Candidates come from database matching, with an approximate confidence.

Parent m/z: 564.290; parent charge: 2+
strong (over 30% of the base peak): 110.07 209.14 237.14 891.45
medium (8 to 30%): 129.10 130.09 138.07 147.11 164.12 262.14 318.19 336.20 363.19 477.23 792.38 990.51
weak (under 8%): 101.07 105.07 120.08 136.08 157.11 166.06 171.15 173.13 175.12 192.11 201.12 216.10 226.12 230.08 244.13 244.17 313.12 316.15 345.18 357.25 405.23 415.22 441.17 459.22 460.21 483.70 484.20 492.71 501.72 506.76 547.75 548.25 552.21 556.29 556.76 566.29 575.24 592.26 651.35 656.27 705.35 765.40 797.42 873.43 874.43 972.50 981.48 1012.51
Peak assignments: 147.11 = y1+ +K | 262.14 = y2+ +D | 363.19 = y3+ +T | 477.23 = y4+ +N | 592.26 = y5+ +D | 705.35 = y6+ +L | 792.38 = y7+ +S | 891.45 = y8+ +V | 990.51 = y9+ +V | 237.14 = b2+ +HV | 336.20 = b3+ +V | 651.35 = b6+ +SLD | 765.40 = b7+ +N | 981.48 = b9+ +TD | 129.10 = y1-H2O+ | 130.09 = y1-NH3+ | 244.13 = y2-H2O+ | 345.18 = y3-H2O+ | 459.22 = y4-H2O+ | 460.21 = y4-NH3+ | 575.24 = y5-NH3+ | 873.43 = y8-H2O+ | 972.50 = y9-H2O+ | 318.19 = b3-H2O+ | 405.23 = b4-H2O+ | 209.14 = a2+ | 173.13 = internal-SL-CO | 201.12 = internal-SL | 216.10 = internal-NT | 230.08 = internal-DN | 316.15 = internal-SLD | 415.22 = internal-VSLD | 110.07 = immonium H | 874.43 = y8-H2O+ M+1
Peptide call: HVVSLDNTDK - high, 99%
Molecular formula: C47H78N14O18 | Theoretical neutral mass: 1126.5619 Da | Neutral mass: 1126.565 Da | Order not fixed by the main ion series: none

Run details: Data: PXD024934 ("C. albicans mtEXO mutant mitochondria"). The specimen is from Candida albicans. Sample details: material: isolated mitochondria; extract: FASP trypsin digest. enzyme=trypsin. These are HCD spectra acquired on LTQ Orbitrap Elite.